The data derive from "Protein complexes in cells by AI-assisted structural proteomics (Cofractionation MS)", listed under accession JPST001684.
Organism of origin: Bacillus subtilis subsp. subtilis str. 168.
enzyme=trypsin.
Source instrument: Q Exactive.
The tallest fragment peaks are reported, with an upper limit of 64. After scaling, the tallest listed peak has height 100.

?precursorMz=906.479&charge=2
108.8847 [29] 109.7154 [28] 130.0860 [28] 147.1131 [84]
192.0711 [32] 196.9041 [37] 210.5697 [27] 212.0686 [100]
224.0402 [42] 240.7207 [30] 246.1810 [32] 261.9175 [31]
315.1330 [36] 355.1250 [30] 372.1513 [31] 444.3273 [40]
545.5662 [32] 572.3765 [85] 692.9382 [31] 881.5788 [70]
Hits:
* QGEGQTESNPLVGAVVVK [strong]
Modified residues: none | Formula: C77H130N22O28 | Theoretical neutral mass: 1810.9425 Da | Explained intensity: 46% | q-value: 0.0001 | Precursor neutral mass: 1810.943 Da | Stretches of unproven order: Q1-E3, Q5-N9, P10-V12, G13-V16
Peaks accounted for: 147.1131 y1, 246.1810 y2, 572.3765 y6, 881.5788 y9, 315.1330 b3, 372.1513 b4, 130.0860 y1-NH3, 355.1250 b4-NH3